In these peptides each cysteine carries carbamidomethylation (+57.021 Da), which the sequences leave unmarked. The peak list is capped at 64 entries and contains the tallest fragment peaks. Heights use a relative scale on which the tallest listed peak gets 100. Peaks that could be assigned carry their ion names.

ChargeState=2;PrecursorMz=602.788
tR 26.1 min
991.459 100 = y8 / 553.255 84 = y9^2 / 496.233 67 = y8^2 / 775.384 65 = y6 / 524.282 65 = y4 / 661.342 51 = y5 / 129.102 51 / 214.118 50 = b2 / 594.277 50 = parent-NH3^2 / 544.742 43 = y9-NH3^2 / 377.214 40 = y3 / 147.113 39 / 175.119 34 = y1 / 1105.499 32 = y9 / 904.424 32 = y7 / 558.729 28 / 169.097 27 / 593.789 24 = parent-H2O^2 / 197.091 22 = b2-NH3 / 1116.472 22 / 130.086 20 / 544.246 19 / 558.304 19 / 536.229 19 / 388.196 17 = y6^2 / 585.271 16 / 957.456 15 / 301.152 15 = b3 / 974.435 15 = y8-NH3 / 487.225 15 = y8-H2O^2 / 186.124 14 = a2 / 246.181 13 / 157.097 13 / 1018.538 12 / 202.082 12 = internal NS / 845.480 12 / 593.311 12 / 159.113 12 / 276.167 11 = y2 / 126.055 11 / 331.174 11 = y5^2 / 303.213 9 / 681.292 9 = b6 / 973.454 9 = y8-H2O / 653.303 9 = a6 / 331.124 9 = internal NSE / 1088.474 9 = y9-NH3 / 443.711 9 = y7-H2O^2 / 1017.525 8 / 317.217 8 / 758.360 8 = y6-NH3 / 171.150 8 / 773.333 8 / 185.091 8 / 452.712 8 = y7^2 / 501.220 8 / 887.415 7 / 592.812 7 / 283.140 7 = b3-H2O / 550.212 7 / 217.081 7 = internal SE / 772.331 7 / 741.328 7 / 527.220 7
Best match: VNSENHFTTR 99%
Mods: none
Molecular formula: C50H77N17O18
Monoisotopic mass: 1203.5632 Da
Bond coverage: 9 of 9
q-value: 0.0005
Protein's organism: Dicentrarchus labrax
Precursor neutral mass: 1203.561 Da
Termini: one end was not made by the enzyme

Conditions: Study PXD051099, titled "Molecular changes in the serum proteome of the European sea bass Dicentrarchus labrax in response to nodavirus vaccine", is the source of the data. The origin of the sample is Dicentrarchus labrax. Sample conditions: material: blood serum. enzyme=trypsin. The mass spectrometer was Orbitrap Exploris 480.